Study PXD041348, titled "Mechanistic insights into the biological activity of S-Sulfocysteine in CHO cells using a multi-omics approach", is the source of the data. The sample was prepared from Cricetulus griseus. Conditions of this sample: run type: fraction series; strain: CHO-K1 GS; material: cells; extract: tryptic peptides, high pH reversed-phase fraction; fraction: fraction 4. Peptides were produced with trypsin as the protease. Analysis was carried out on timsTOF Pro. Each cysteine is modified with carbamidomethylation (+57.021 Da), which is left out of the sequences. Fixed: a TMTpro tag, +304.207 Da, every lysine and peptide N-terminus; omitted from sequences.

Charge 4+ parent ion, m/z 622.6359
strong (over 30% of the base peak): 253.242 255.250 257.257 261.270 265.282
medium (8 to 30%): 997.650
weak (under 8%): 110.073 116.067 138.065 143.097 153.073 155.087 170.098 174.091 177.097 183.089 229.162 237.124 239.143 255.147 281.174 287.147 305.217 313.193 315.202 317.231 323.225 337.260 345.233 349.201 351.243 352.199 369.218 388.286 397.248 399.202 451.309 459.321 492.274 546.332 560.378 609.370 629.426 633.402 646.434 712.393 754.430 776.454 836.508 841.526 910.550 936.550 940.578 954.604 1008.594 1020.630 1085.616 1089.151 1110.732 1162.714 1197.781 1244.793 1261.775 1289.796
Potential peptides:
  KGPEAAQSIPVKPPR (90%)
Share of listed intensity explained: 7% | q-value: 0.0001 | Observed mass: 2486.514 Da
Labelled peaks:
mz,ion
369.22,y3
997.65,y6
1110.73,y7
1197.78,y8
1020.63,b4
546.33,b5 2+
1162.71,b6
255.15,y2-NH3
352.20,y3-NH3
305.22,intact tag